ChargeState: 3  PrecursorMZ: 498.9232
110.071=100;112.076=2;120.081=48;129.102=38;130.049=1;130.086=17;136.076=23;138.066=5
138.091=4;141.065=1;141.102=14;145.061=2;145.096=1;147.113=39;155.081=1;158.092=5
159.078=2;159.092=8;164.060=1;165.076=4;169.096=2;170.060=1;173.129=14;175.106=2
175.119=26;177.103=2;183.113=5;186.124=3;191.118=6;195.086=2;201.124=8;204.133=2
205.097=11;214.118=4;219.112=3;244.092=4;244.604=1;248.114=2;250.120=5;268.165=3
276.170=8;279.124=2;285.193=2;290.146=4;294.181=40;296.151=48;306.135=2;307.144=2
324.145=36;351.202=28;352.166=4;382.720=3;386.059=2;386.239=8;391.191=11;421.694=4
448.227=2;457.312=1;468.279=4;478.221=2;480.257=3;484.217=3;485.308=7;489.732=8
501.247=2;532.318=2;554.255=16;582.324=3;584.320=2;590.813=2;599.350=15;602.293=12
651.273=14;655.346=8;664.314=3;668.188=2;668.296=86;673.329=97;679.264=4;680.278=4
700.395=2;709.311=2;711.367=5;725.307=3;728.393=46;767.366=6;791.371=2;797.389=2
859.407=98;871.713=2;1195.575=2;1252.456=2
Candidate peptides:
1) (+57.02)-KVTVNEVNYTDR - 55%
2) K(+57.02)VTVNEVNYTDR - 25%
Measured neutral mass: 1493.748 Da
Ions assigned (first sequence): {"imm Y": 136.076, "y1-17": 158.092, "y1": 175.119, "b1": 186.124, "b2-17": 268.165, "b2": 285.193, "y2": 290.146, "b3": 386.239, "y3": 391.191, "a4": 457.312, "b4-17": 468.279, "b4": 485.308, "y4": 554.255, "b5-17": 582.324, "b5": 599.350, "y5-17": 651.273, "y5": 668.296, "a6": 700.395, "b6-17": 711.367, "b6": 728.393, "y6": 767.366}

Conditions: Biological source: Flavobacterium johnsoniae. Protein digestion was performed with trypsin. The instrument used was Q Exactive Plus. Where isotope peaks gave a fragment's charge, it was converted to its singly charged m/z.